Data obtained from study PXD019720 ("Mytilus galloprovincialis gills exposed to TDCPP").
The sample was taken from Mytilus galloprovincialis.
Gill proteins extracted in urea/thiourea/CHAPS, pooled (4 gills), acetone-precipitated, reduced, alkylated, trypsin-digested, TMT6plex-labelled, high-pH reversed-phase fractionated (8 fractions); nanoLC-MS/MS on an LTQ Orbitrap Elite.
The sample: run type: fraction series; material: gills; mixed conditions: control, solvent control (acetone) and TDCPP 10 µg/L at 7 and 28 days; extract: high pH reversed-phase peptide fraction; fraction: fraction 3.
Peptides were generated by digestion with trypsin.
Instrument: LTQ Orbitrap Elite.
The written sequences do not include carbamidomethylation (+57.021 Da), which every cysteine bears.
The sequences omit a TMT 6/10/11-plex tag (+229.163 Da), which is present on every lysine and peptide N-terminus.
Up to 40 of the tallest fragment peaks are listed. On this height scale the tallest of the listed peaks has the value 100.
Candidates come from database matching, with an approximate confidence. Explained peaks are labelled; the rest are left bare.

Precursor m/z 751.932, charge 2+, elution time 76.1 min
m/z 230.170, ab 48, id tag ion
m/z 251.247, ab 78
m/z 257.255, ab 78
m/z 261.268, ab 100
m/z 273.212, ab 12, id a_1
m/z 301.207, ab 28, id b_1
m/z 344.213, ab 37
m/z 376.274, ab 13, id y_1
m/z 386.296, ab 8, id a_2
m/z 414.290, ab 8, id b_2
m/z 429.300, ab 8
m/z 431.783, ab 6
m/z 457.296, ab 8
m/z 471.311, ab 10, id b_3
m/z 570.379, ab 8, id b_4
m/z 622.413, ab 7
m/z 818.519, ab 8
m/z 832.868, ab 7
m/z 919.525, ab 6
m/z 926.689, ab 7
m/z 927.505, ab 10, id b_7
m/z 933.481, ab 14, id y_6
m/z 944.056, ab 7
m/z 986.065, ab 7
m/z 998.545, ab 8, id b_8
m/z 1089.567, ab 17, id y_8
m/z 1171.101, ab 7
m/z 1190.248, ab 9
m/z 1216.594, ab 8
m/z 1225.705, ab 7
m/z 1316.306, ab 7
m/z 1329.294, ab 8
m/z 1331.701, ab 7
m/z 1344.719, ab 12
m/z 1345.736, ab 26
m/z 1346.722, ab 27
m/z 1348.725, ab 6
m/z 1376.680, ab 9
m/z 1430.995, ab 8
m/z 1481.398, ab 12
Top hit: AIGVNNEAEK
Match confidence: near certain, 99%
Other candidates: none
Formula: C59[13C]8H113N15[15N]2O21
Calculated monoisotopic mass: 1501.8506 Da
Intensity explained: 26%
Bond coverage: 7 of 9
Organism: Mytilus galloprovincialis
Measured neutral mass: 1501.849 Da
Residues whose order the peaks leave open: N5-E7